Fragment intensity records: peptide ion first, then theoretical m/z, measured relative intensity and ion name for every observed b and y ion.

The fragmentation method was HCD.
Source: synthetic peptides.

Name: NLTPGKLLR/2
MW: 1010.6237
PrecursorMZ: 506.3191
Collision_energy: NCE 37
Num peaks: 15
175.119 10 y(1)
228.134 28 b(2)
265.195 1 y(4) 2+
288.203 3 y(2)
293.705 2 y(5) 2+
329.182 8 b(3)
342.232 27 y(6) 2+
392.756 7 y(7) 2+
401.287 6 y(3)
449.298 1 y(8) 2+
529.382 5 y(4)
586.404 14 y(5)
683.456 100 y(6)
784.504 25 y(7)
897.588 1 y(8)

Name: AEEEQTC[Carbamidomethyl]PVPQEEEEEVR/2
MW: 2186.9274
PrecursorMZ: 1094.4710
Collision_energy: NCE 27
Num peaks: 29
175.119 5 y(1)
201.087 4 b(2)
274.187 3 y(2)
330.130 4 b(3)
403.230 2 y(3)
459.172 5 b(4)
532.273 3 y(4)
572.759 1 y(9) 2+
587.231 6 b(5)
661.315 5 y(5)
670.820 1 y(11) 2+
688.278 11 b(6)
750.835 3 y(12) 2+
790.358 4 y(6)
848.309 11 b(7)
865.388 2 y(14) 2+
919.400 4 y(7)
945.362 1 b(8)
994.431 1 y(16) 2+
1044.430 13 b(9)
1047.459 2 y(8)
1144.512 100 y(9)
1243.580 3 y(10)
1269.542 1 b(11)
1340.633 52 y(11)
1398.584 1 b(12)
1500.663 15 y(12)
1601.711 9 y(13)
1729.770 1 y(14)

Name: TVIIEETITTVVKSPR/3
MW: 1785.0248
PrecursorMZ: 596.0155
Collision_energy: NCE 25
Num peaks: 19
175.119 1 y(1)
201.123 32 b(2)
314.207 13 b(3)
359.204 4 y(3)
427.292 2 b(4)
444.269 1 y(8) 2+
487.299 1 y(4)
500.811 2 y(9) 2+
551.335 5 y(10) 2+
615.856 13 y(11) 2+
680.378 56 y(12) 2+
685.436 1 y(6)
736.920 60 y(13) 2+
786.483 2 y(7)
793.462 100 y(14) 2+
887.531 5 y(8)
1000.615 2 y(9)
1101.663 1 y(10)
1359.748 1 y(12)

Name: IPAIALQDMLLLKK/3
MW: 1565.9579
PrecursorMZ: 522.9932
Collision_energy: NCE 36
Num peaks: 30
147.113 27 y(1)
211.144 21 b(2)
251.192 3 y(4) 2+
275.208 63 y(2)
282.181 88 b(3)
307.734 5 y(5) 2+
373.254 7 y(6) 2+
388.292 59 y(3)
395.265 13 b(4)
430.767 4 y(7) 2+
466.302 100 b(5)
494.797 6 y(8) 2+
501.376 90 y(4)
579.386 14 b(6)
586.857 21 y(10) 2+
614.460 71 y(5)
643.399 16 y(11) 2+
678.918 13 y(12) 2+
707.445 4 b(7)
727.444 12 y(13) 2+
745.500 40 y(6)
822.472 24 b(8)
860.527 71 y(7)
953.512 13 b(9)
988.586 39 y(8)
1066.597 6 b(10)
1101.670 26 y(9)
1172.707 37 y(10)
1285.791 7 y(11)
1356.828 2 y(12)

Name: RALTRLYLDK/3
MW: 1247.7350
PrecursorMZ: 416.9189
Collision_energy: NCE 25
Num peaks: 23
147.113 23 y(1)
228.146 1 b(2)
262.140 6 y(2)
269.647 1 y(4) 2+
299.693 5 b(5) 2+
326.189 1 y(5) 2+
341.230 1 b(3)
356.235 3 b(6) 2+
375.224 2 y(3)
404.240 1 y(6) 2+
437.767 14 b(7) 2+
442.277 1 b(4)
454.764 1 y(7) 2+
494.309 18 b(8) 2+
511.306 1 y(8) 2+
538.287 1 y(4)
546.824 1 y(9) 2+
551.822 100 b(9) 2+
651.371 1 y(5)
874.526 1 b(7)
908.520 1 y(7)
1021.604 1 y(8)
1092.641 1 y(9)

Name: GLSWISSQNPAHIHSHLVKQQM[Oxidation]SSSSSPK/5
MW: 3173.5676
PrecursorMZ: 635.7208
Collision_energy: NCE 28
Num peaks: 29
147.113 32 y(1)
171.113 66 b(2)
244.166 55 y(2)
258.145 36 b(3)
444.224 21 b(4)
549.610 17 y(15) 3+
592.294 14 y(6)
595.297 15 y(16) 3+
605.790 23 y(11) 2+
639.815 16 b(12) 2+
655.324 100 y(12) 2+
678.678 23 y(18) 3+
702.357 25 y(19) 3+
711.867 15 y(13) 2+
734.708 99 y(20) 3+
772.722 67 y(21) 3+
780.396 15 y(14) 2+
808.402 11 b(15) 2+
815.408 29 y(22) 3+
823.912 20 y(15) 2+
844.419 38 y(23) 3+
873.430 70 y(24) 3+
892.441 22 y(16) 2+
911.124 22 y(25) 3+
948.983 16 y(17) 2+
954.420 12 y(9)
1082.478 15 y(10)
1101.558 12 y(20) 2+
1158.579 11 y(21) 2+

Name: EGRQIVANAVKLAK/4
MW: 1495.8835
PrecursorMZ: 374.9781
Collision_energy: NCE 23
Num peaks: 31
147.113 5 y(1)
187.071 1 b(2)
218.150 3 y(2)
230.168 1 y(4) 2+
236.119 1 b(4) 2+
248.497 1 y(7) 3+
272.176 1 y(8) 3+
279.702 1 y(5) 2+
292.661 1 b(5) 2+
305.199 5 y(9) 3+
315.221 3 y(6) 2+
331.234 4 y(3)
342.195 4 b(6) 2+
342.894 1 y(10) 3+
343.172 1 b(3)
372.242 18 y(7) 2+
407.761 100 y(8) 2+
434.735 1 b(8) 2+
437.614 1 y(12) 3+
456.621 6 y(13) 3+
457.295 65 y(9) 2+
459.329 6 y(4)
470.254 2 b(9) 2+
471.231 3 b(4)
513.837 3 y(10) 2+
558.397 7 y(5)
584.315 3 b(5)
629.434 8 y(6)
683.383 1 b(6)
743.477 7 y(7)
814.515 4 y(8)